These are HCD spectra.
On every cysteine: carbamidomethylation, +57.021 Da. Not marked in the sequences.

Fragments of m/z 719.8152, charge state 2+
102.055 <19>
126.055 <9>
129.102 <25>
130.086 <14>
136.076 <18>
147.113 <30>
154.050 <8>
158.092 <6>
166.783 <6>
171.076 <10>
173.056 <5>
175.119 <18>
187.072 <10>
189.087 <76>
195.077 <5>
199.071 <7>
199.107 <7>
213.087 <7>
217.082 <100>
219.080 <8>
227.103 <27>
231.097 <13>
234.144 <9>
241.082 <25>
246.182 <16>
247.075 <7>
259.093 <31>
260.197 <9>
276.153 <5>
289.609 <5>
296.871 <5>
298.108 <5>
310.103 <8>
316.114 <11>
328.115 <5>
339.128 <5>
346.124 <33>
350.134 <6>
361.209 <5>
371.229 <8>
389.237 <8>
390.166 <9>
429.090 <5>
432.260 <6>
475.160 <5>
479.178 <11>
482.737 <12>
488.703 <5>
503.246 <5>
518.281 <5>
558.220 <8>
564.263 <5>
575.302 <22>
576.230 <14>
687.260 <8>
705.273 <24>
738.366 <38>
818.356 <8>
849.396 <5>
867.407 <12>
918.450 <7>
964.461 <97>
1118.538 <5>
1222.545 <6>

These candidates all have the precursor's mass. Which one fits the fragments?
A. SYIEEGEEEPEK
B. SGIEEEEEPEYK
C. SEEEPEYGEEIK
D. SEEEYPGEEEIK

Option: C; peptide: SEEEPEYGEEIK.

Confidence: firm
Interpreted peaks:
m/z 102.055: immonium E
m/z 129.102: y1-H2O
m/z 130.086: y1-NH3
m/z 136.076: immonium Y
m/z 147.113: y1
m/z 187.072: internal-GE
m/z 189.087: a2
m/z 199.071: b2-H2O
m/z 199.107: internal-EP-CO
m/z 217.082: b2
m/z 227.103: internal-EP
m/z 231.097: internal-EE-CO
m/z 241.082: internal-EE-H2O
m/z 259.093: internal-EE
m/z 260.197: y2
m/z 316.114: internal-GEE
m/z 328.115: b3-H2O
m/z 346.124: b3
m/z 350.134: internal-EYG
m/z 371.229: y3-H2O
m/z 389.237: y3
m/z 390.166: internal-PEY
m/z 479.178: internal-EYGE
m/z 482.737: y8++
m/z 518.281: y4
m/z 575.302: y5
m/z 576.230: internal-PEYGE
m/z 705.273: internal-PEYGEE
m/z 738.366: y6
m/z 849.396: y7-H2O
m/z 867.407: y7
m/z 964.461: y8
m/z 1222.545: y10